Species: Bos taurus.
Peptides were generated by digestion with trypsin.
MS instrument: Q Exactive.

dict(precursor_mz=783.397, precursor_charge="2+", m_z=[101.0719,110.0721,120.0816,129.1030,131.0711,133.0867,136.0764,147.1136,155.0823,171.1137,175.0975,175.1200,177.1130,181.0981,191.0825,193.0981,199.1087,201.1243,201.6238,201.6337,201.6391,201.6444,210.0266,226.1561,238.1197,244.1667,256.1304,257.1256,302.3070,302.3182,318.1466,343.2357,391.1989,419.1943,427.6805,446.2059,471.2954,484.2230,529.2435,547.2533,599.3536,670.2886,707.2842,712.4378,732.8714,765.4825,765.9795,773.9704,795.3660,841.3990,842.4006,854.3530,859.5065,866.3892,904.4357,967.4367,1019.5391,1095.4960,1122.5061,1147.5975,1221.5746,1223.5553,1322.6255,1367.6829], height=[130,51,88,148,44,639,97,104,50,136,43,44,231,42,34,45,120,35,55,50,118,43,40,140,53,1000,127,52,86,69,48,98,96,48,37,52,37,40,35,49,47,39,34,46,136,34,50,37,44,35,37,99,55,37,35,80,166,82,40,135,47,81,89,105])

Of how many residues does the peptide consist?
The peptide is 13 residues long.

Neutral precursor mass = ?
1564.779 Da, obtained as 2 × (m/z − 1.00728).

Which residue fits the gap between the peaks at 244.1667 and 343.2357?
For a gap of 99.0690, the match is valine (V), with residue mass 99.0684.

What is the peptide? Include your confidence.
- TPGYQC(+57.02)FLQQVPK | confident, 99%

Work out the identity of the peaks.
101.07 imm Q
120.08 imm F
129.10 y1-H2O
136.08 imm Y
147.11 y1
155.08 int. PG
171.11 a2
181.10 b2-H2O
199.11 b2
226.16 y2-H2O
238.12 b3-H2O
244.17 y2
256.13 b3
257.13 int. QQ
318.15 int. PGY
343.24 y3
391.20 a4
419.19 b4
446.21 int. PGYQ
471.30 y4
529.24 b5-H2O
547.25 b5
599.35 y5
707.28 b6
712.44 y6
732.87 y12^2
854.35 b7
859.51 y7
967.44 b8
1019.54 y8
1095.50 b9
1147.60 y9
1223.56 b10
1322.63 b11
1367.68 y11

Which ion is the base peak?
For m/z 244.1667, the assignment is y2: the last 2 residues (PK), charge 1+.